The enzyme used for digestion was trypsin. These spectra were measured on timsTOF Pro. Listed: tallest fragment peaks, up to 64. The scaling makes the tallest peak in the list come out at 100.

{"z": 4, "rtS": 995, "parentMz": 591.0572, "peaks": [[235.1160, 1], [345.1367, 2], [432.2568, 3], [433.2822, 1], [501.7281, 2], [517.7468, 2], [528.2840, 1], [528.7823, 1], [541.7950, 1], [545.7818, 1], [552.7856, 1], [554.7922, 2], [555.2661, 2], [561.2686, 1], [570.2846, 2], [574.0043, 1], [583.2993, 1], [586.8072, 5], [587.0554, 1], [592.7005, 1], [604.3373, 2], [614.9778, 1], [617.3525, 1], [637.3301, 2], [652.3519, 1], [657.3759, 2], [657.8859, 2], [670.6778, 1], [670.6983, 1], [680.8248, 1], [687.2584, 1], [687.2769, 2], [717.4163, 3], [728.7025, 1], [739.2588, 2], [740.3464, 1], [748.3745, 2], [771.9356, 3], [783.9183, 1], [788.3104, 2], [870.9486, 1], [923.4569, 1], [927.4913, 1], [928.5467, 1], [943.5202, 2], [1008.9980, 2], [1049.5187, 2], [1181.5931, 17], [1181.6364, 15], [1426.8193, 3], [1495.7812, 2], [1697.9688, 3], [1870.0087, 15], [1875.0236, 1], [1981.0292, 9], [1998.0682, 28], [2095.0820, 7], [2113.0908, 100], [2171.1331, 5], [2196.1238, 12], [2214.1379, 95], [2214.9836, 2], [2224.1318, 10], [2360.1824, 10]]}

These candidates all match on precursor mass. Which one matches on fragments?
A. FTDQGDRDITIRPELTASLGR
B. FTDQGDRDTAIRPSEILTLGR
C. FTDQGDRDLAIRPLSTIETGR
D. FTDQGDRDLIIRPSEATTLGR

Choose A, FTDQGDRDITIRPELTASLGR.

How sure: 0.99
Marked peaks: TDQ internal = 345.1367 | y4 = 432.2568 | y10-17(2+) = 541.7950 | parent-17(4+) = 586.8072 | parent-17(4+) isotope = 587.0554 | y6 = 604.3373 | y12(2+) = 657.3759 | y7 = 717.4163 | y9 = 943.5202 | b18(2+) = 1008.9980 | y13 = 1426.8193 | y15 = 1697.9688 | y17 = 1870.0087 | y18-17 = 1981.0292 | y18 = 1998.0682 | y19-18 = 2095.0820 | y19 = 2113.0908 | y20-18 = 2196.1238 | y20 = 2214.1379